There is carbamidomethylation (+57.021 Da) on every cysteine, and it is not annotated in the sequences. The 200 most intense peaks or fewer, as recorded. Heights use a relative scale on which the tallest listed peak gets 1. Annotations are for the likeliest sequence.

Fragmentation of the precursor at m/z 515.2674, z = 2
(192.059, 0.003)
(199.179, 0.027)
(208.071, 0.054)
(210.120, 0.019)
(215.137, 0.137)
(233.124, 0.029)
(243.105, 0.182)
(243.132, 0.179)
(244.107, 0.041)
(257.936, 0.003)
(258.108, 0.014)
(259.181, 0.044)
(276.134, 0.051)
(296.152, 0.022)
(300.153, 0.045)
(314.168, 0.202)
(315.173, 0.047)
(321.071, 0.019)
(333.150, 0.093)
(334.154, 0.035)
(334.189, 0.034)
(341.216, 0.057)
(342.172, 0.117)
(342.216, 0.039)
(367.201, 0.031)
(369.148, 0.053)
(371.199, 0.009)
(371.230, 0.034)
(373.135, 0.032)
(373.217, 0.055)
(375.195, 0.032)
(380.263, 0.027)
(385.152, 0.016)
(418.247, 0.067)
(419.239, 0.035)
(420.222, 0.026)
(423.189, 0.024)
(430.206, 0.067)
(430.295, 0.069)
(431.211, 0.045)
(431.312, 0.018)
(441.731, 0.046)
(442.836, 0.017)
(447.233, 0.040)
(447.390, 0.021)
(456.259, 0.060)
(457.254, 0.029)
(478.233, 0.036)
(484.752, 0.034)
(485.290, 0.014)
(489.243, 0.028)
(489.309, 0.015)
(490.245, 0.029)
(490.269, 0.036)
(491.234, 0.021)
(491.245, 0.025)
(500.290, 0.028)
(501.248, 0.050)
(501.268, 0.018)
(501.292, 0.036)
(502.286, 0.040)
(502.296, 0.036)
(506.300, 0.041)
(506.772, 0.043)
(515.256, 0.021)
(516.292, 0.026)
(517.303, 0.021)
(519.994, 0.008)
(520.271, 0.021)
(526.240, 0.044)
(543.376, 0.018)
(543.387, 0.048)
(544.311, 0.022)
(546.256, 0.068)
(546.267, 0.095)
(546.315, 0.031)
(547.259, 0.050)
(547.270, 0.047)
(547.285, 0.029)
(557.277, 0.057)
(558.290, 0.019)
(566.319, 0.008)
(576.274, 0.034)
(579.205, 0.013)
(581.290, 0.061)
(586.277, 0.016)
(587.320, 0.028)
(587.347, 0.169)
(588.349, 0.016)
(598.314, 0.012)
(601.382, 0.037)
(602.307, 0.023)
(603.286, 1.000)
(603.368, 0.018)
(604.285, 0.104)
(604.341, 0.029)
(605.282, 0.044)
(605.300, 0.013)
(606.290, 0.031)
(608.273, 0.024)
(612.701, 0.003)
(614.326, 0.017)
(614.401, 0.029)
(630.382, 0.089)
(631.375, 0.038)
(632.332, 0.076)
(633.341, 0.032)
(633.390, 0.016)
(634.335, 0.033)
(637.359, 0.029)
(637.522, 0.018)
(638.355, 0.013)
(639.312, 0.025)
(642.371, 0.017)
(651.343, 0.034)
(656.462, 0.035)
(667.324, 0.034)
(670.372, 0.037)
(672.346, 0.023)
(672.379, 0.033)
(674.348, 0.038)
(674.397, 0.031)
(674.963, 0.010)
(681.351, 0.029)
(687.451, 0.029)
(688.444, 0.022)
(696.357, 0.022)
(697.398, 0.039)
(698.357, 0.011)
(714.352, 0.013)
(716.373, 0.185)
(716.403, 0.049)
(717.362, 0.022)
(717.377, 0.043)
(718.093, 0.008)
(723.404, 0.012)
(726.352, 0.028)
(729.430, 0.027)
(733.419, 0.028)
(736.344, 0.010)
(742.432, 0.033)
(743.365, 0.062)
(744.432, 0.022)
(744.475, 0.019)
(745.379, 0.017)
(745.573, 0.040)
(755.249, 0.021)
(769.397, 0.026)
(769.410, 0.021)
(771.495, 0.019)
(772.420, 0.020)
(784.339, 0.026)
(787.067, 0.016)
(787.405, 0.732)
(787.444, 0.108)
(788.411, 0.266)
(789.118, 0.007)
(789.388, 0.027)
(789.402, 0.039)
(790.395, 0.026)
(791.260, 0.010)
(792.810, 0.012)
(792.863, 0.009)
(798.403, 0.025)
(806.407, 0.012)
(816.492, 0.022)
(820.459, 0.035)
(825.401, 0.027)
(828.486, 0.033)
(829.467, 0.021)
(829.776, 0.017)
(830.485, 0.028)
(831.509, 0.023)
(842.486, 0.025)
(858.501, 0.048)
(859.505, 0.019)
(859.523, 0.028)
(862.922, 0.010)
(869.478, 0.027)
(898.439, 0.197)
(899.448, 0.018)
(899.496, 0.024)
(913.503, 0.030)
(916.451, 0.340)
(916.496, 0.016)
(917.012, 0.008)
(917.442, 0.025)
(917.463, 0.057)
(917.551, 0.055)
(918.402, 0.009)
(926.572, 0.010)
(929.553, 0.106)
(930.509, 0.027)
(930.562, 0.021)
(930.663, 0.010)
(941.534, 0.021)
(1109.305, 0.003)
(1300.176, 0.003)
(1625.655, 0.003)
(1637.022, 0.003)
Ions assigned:
y(2)	243.105
y(3)	342.172
y(4)	489.243
y(5)	546.267
y(6)	603.286
y(7)	716.373
y(8)	787.405
y(9)	916.451
b(2)	243.132
b(3)	314.168
b(8)	787.444
y(7)-H2O	698.357
y(8)-H2O	769.397
y(9)-H2O	898.439
b(8)-H2O	769.410
a(2)	215.137
y(2) isotope	244.107
b(3) isotope	315.173
y(5) isotope	547.270
y(6) isotope	604.285
y(7) isotope	717.377
y(8) isotope	788.411
y(9)-H2O isotope	899.448
Candidate peptides:
#1 IEALGGFVSH 99%
Calculated monoisotopic mass: 1028.5291 Da
Matched intensity: 44%
Cleavages seen: 8 of 9
Organism: Homo sapiens
Measured neutral mass: 1028.520 Da
Cleavage: one end was not made by the enzyme
Order taken from the database: S9-H10

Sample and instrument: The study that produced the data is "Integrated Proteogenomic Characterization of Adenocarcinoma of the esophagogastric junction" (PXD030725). Derived from Homo sapiens. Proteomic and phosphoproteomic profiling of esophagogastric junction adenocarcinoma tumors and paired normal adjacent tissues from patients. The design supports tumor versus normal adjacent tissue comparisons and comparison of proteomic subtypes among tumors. Conditions of this sample: material: esophagogastric junction tissue. Protease: trypsin. Measurements were performed with autoflex as the instrument.